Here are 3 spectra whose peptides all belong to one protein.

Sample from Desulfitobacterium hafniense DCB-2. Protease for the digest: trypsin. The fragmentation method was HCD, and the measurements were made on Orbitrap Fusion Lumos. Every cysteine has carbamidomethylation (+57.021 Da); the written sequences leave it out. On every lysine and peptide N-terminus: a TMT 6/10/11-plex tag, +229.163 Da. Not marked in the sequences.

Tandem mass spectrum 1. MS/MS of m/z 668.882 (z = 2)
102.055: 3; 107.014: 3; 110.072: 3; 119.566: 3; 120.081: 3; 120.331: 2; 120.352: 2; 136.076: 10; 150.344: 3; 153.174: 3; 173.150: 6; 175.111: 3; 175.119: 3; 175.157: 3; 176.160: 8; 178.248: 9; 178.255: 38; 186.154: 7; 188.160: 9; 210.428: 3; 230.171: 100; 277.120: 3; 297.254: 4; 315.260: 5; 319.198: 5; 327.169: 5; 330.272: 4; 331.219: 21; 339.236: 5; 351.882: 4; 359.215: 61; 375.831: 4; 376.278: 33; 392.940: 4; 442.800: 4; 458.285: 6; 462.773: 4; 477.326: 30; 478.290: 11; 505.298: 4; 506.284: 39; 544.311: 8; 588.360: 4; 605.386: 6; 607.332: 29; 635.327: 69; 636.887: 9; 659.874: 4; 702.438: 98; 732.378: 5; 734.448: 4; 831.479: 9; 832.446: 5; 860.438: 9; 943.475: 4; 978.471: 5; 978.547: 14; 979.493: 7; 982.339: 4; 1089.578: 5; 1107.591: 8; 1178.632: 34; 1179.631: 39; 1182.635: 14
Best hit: EFEPQTK
How sure: 99%
Peak labels: intact tag 230.171, y4 702.438, b3 635.327, b1 359.215, b2 506.284, y1 376.278, y2 477.326, a3 607.332, a1 331.219, y6 978.547, a2 478.290, y5 831.479, b5 860.438, y3 605.386, b4 732.378, a5 832.446, internal PQT 327.169, p-H2O++ 659.874, b6-H2O 943.475, y3-NH3 588.360, Imm-F 120.081, internal FE 277.120, Imm-E 102.055

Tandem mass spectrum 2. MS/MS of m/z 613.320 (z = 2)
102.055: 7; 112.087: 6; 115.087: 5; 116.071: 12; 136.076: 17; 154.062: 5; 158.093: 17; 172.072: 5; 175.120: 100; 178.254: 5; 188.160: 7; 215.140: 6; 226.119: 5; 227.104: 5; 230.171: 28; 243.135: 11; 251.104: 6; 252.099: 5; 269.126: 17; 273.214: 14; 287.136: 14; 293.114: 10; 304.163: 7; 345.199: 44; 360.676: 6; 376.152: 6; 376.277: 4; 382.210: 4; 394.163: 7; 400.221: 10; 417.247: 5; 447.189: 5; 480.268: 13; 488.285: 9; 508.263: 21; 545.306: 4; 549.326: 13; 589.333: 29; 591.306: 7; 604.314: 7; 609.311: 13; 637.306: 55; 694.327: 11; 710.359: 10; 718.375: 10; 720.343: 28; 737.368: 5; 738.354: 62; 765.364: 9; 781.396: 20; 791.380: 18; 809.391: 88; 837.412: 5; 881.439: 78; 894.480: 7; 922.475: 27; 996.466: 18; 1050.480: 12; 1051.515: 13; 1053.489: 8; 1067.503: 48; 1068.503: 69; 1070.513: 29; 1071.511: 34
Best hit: DYETALER
How sure: 99%
Peak labels: y1 175.120, b5 809.391, y7 881.439, b4 738.354, b3 637.306, b1 345.199, y5 589.333, b4-H2O 720.343, intact tag 230.171, b6 922.475, b2 508.263, a5 781.396, b5-H2O 791.380, y1-NH3 158.093, Imm-Y 136.076, y2-NH3 287.136, a3 609.311, a2 480.268, b7 1051.515, internal LE 243.135, a4 710.359, y3-NH3 400.221, y6 718.375, internal YE 293.114, y4 488.285, Imm-E 102.055, y2 304.163, p-H2O++ 604.314, a6 894.480, internal YET 394.163, internal YET-H2O 376.152, internal LE-CO 215.140, Imm-R-NH3 112.087, y3 417.247

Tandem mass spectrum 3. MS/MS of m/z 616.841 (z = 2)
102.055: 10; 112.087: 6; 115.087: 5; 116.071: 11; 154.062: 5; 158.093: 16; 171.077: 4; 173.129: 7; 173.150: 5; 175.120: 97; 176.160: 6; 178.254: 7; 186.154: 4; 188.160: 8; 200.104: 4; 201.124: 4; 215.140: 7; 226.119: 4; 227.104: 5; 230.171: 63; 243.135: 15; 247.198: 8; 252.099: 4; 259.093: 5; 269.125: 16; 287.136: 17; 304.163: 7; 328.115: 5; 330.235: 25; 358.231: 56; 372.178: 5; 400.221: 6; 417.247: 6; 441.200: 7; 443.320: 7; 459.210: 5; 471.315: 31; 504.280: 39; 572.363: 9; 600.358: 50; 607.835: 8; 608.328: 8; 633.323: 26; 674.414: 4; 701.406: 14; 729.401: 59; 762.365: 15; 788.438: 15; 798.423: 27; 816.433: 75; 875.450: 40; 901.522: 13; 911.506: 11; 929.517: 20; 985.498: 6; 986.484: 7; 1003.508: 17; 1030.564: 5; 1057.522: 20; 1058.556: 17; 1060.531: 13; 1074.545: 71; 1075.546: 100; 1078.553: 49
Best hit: QLEESLER
How sure: 99%
Peak labels: y1 175.120, b5 816.433, intact tag 230.171, b4 729.401, b1 358.231, b3 600.358, y7 875.450, y4 504.280, b2 471.315, b5-H2O 798.423, y5 633.323, a1 330.235, b6 929.517, y2-NH3 287.136, b7 1058.556, y1-NH3 158.093, y6 762.365, a5 788.438, internal LE 243.135, a4 701.406, a6 901.522, b6-H2O 911.506, Imm-E 102.055, a3 572.363, p-NH3++ 608.328, p-H2O++ 607.835, a2 443.320, internal LE-CO 215.140, y2 304.163, internal SL-CO 173.129, Imm-R-NH3 112.087, y3-NH3 400.221, y3 417.247, a7 1030.564, internal LEE 372.178, internal EE 259.093, internal LEES 459.210, internal SL 201.124

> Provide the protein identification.
ABC transporter related (Dhaf_3220, B8G1I7).

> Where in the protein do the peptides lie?
DYETALER (100-107), EFEPQTK (393-399), QLEESLER (629-636).

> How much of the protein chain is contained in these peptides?
Sequence coverage: 23/653 residues, 4%.